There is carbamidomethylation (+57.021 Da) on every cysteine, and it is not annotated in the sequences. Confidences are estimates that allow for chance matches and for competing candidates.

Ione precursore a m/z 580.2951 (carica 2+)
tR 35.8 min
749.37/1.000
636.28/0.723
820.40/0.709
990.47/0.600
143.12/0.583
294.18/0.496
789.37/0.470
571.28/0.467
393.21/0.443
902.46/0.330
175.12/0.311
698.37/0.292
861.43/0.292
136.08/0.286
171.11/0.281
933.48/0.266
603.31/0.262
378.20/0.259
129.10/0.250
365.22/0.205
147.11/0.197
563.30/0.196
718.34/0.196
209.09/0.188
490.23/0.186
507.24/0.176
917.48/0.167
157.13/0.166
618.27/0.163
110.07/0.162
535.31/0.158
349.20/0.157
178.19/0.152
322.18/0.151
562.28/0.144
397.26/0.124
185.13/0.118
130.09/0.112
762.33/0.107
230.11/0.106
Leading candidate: EPLALEESGSK
ID confidence: 99%
Elemental formula: C49H82N12O20; Calculated mass: 1158.5768 Da; Precursor error: -1.0 ppm; Bond coverage: 7 of 10; Organism: Homo sapiens; Precursor neutral mass: 1158.576 Da
Fragment ions: 147.11 -> y1, 378.20 -> y4, 507.24 -> y5, 636.28 -> y6, 749.37 -> y7, 820.40 -> y8, 933.48 -> y9, 129.10 -> y1-18, 130.09 -> y1-17, 618.27 -> y6-18, 209.09 -> b2-18, 322.18 -> b3-18, 393.21 -> b4-18
Probably mixed in: QEIADIEEGR, 2+, precursor 580.28. Ions: 175.12 -> y1, 490.23 -> y4, 603.31 -> y5, 718.34 -> y6, 789.37 -> y7, 902.46 -> y8

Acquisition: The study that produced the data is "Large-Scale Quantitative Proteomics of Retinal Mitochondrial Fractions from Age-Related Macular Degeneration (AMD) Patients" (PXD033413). The sample under study is from Homo sapiens. The sample: material: retinal pigment epithelium, organelle-enriched fraction; clinical group: no AMD (Minnesota Grading System stage 1). For digestion, trypsin was used. Source instrument: Orbitrap Fusion Lumos.